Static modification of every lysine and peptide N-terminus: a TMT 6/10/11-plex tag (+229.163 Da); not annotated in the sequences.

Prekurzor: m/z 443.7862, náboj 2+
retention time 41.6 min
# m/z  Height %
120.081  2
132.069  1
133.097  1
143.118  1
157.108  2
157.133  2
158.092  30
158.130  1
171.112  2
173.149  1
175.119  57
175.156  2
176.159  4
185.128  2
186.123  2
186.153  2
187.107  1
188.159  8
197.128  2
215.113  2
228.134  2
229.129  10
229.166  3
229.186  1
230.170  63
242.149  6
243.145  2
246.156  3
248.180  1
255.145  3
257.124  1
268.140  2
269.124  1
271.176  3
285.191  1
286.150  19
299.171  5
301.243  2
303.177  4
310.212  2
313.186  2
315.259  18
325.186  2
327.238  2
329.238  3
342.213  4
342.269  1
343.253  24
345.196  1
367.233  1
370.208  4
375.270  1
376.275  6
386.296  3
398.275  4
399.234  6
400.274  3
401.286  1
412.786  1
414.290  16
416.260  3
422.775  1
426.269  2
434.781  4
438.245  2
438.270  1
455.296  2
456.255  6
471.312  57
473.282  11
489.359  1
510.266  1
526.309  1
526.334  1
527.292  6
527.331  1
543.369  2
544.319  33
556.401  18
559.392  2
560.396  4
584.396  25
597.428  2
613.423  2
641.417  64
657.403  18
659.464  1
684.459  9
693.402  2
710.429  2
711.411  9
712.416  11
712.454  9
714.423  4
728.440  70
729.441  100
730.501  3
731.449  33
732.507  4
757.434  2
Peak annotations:
143.12	internal-GL-CO
157.11	y1-H2O
158.09	y1-NH3
171.11	internal-GL
175.12	y1
228.13	internal-GLG
229.13	y2-NH3
230.17	tag ion
242.15	internal-AGL
246.16	y2
286.15	y3-NH3
299.17	internal-AGLG
303.18	y3
315.26	a1
343.25	b1
386.30	a2
399.23	y4-NH3
414.29	b2
416.26	y4
434.78	precursor-H2O^2
456.26	y5-NH3
471.31	b3
473.28	y5
527.29	y6-NH3
544.32	y6
556.40	a4
584.40	b4
613.42	a5
641.42	b5
684.46	a6
712.45	b6
Suggested sequence: LAGLGAR [confident, 99%]
PTMs: only the fixed ones
Theoretical neutral mass: 885.5599 Da
Mass error: -2.3 ppm
Intensity explained: 58%
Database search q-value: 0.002
Protein: Aminomethyltransferase (Gcst, Q5BII9)
Residues: 257-263
Residues whose order the peaks leave open: none

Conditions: The sample comes from Drosophila melanogaster. Sample conditions: run type: fraction series; strain: w1118; material: thorax (skeletal muscle), male; mixed conditions: age 1 week and 8 weeks; fraction: 5. The digest was prepared with trypsin. Spectra were acquired by HCD fragmentation; the instrument was Orbitrap Fusion.